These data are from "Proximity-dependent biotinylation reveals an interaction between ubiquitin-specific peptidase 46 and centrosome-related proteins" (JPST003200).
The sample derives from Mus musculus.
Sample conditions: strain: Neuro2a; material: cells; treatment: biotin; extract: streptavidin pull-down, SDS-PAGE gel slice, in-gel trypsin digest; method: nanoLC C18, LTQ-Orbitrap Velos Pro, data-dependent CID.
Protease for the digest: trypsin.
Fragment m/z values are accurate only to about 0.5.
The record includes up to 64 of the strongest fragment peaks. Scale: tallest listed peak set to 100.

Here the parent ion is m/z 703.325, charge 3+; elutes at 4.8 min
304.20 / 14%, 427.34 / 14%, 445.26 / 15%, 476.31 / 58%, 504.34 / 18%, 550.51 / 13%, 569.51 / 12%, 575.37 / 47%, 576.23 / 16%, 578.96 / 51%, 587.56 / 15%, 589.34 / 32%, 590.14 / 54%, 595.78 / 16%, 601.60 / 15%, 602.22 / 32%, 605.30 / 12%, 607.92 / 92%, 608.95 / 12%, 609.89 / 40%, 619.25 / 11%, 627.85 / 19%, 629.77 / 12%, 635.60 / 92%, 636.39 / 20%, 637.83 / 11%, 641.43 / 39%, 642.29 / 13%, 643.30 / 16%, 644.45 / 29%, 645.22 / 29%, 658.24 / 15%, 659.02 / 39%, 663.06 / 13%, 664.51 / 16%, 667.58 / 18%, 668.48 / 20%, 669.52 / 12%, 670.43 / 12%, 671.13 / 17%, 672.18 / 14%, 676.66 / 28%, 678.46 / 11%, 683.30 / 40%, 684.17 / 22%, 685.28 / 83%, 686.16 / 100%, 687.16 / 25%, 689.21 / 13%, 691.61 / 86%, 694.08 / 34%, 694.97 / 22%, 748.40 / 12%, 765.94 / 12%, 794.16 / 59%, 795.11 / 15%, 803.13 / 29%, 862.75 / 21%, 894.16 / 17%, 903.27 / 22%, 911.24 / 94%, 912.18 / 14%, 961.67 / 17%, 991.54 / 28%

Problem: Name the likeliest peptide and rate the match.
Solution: VSTPHGVSAGSHGSVEDAEER
Reliability: 99%

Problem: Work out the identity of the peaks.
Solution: y2 = 304.20 | y4 = 504.34 | y17(3+) = 575.37 | y18(3+) or y11(2+) = 607.92 | y5 = 619.25 | y19(3+) = 641.43 | b7 = 678.46 | y6 = 748.40 | y16(2+) = 794.16 | b17(2+) = 803.13 | y17(2+) = 862.75 | b19(2+) = 903.27 | y18(2+) = 911.24 | y19(2+) = 961.67 | y9 = 991.54